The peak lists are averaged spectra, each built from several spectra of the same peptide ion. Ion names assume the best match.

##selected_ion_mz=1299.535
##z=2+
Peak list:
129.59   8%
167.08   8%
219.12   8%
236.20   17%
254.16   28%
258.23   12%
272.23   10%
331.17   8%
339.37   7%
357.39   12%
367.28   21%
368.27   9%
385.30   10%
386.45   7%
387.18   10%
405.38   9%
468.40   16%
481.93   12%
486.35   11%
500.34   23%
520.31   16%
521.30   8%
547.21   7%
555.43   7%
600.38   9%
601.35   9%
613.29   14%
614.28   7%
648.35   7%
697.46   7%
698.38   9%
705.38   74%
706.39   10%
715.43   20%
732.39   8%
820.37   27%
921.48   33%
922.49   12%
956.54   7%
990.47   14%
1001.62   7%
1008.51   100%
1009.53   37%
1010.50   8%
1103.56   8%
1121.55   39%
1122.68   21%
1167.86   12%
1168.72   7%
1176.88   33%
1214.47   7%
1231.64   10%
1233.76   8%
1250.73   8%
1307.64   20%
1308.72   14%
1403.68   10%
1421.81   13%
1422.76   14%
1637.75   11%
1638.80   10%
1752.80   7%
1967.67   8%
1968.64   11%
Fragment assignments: 219.12: a2, 258.23: y2-H2O, 387.18: y3-H2O, 405.38: y3, 500.34: b5-H2O, 520.31: y4, 613.29: b6-H2O, 648.35: y5, 705.38: y6, 706.39: y6 iso1, 732.39: b7, 820.37: y7, 921.48: y8, 922.49: y8 iso1, 990.47: y9-H2O, 1008.51: y9, 1009.53: y9 iso1, 1103.56: y10-H2O, 1121.55: y10, 1122.68: y10 iso1, 1176.88: y22++, 1250.73: y11, 1307.64: y12, 1308.72: y12 iso1, 1403.68: y13-H2O, 1421.81: y13, 1422.76: y13 iso1, 1637.75: y15, 1638.80: y15 iso1, 1752.80: y16
First choice: DMPSSITNDSENGEISTDGQDEEK [99%]
Modifications: none | Chemical formula: C101H160N28O50S | Share of listed intensity explained: 64%

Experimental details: The specimen is from Zea mays. Fragmentation mode: HCD. MS2 resolution: low (0.5 m/z tolerance).